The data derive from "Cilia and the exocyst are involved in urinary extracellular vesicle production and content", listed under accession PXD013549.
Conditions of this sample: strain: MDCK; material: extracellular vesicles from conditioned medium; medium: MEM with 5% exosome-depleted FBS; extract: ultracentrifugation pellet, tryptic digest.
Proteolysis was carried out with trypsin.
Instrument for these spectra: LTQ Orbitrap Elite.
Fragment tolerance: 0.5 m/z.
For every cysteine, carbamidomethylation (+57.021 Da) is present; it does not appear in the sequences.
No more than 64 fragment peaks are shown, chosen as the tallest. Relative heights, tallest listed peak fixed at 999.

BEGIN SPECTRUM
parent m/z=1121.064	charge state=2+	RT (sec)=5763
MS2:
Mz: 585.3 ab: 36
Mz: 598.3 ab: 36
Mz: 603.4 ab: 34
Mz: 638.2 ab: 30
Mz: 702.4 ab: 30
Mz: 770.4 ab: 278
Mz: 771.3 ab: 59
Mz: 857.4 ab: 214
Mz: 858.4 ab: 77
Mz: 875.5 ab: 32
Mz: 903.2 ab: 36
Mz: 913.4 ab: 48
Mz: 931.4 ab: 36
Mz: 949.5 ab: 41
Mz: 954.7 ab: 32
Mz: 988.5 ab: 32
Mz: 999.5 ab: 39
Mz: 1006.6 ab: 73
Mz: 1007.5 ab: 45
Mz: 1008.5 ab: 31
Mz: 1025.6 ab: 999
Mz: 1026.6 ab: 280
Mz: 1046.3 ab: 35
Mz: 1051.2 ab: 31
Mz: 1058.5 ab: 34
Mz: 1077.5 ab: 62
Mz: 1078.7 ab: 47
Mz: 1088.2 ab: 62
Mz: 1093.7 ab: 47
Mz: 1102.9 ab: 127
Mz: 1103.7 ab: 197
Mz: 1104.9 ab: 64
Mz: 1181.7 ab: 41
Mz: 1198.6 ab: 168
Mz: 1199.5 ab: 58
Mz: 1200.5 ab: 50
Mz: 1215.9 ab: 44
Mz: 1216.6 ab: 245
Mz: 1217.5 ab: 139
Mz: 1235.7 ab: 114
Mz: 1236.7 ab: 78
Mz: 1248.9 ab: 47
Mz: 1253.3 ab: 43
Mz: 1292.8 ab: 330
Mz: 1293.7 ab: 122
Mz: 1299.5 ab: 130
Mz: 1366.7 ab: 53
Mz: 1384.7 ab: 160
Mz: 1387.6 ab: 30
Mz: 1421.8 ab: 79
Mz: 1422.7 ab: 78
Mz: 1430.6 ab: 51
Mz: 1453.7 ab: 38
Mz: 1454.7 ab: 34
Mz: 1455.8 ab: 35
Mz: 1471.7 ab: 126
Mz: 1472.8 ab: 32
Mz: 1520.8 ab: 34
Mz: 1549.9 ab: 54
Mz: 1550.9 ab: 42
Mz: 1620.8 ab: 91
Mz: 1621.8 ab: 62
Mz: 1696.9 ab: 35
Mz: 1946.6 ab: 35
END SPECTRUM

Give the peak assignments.
770.4 y7, 857.4 y8 +S, 1025.6 y10 +PA, 1235.7 y12 +PI, 1292.8 y13 +G, 1421.8 y14 +E, 1549.9 y15 +Q, 1620.8 y16 +A, 954.7 y19²⁺ +STV, 949.5 b9, 1006.6 b10 +G, 1103.7 b11 +P, 1216.6 b12 +I, 1384.7 b14 +PA, 1471.7 b15 +S, 1696.9 b18 +PGA, 598.3 y5-H2O, 603.4 b6-H2O, 931.4 b9-H2O, 988.5 b10-H2O, 1198.6 b12-H2O, 1366.7 b14-H2O, 1453.7 b15-H2O, 771.3 y7 M+1, 858.4 y8 M+1, 1026.6 y10 M+1, 1104.9 b11 M+1, 1217.5 b12 M+1, 1236.7 y12 M+1, 1293.7 y13 M+1, 1422.7 y14 M+1, 1472.8 b15 M+1, 1621.8 y16 M+1

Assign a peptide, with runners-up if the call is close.
GFESTVAQEGPIPASPGALQER
Estimated probability: 99%
Also possible: none close

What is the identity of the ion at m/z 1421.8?
The peak at m/z 1421.8 is assigned to y14, which represents the last 14 residues (EGPIPASPGALQER), charge 1+.